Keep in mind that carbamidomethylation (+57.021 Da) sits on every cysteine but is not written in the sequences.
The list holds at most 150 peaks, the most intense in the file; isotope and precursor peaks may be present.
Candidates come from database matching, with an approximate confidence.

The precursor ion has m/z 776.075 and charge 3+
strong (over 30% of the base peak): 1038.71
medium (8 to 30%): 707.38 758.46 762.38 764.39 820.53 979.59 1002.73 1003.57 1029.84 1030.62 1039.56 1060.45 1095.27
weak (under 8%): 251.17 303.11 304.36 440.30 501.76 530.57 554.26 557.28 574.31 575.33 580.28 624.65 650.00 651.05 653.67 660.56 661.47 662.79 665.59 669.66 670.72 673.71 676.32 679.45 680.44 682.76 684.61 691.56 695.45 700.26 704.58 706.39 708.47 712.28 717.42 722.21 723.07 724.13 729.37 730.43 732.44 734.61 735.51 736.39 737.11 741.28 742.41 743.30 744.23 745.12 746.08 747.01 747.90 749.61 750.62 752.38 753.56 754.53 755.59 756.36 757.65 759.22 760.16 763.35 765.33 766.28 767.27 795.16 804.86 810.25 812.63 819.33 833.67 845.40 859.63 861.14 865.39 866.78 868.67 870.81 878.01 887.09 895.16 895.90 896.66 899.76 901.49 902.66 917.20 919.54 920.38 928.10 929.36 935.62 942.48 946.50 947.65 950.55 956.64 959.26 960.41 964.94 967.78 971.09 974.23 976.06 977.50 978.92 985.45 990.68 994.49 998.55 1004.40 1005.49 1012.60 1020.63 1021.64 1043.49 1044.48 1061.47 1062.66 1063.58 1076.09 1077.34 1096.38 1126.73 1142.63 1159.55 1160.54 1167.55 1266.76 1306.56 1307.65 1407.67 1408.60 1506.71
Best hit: HLASQGILVTFVNTQYNHQR
Probability: 99%
PTMs: none
Monoisotopic mass: 2325.1978 Da
Cleavages seen: 14 of 19
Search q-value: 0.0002
Order not fixed by the main ion series: A3-I7, Q19-R20
Assigned peaks:
y2+ +QR	303.11
y3+ +H	440.30
y4+ +N	554.26
y5+ +Y	717.42
y6+ +Q	845.40
y7+ +T	946.50
y8+ +N	1060.45
y9+ +V	1159.55
y10+ +F	1306.56
y11+ +T	1407.67
y12+ +V	1506.71
y18++	1038.71
y19++ +L	1095.27
b2+ +HL	251.17
b7+	707.38
b8+ +L	820.53
b9+ +V	919.54
b10+ +T	1020.63
b12+ +FV	1266.76
y17++ or b10-H2O+	1002.73
b7+ 13C	708.47
b9+ 13C	920.38
y7+ 13C	947.65
b10+ 13C	1021.64
y8+ 13C	1061.47
y9+ 13C	1160.54
y10+ 13C	1307.65
y11+ 13C	1408.60

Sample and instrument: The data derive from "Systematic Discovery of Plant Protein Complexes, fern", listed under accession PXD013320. Source species: Ceratopteris richardii. Sample conditions: run type: fraction series; material: frond extract; extract: native extract, size exclusion chromatography. Enzyme used for proteolysis: trypsin. Instrument for these spectra: Orbitrap Fusion. MS2 resolution: low (0.5 m/z tolerance).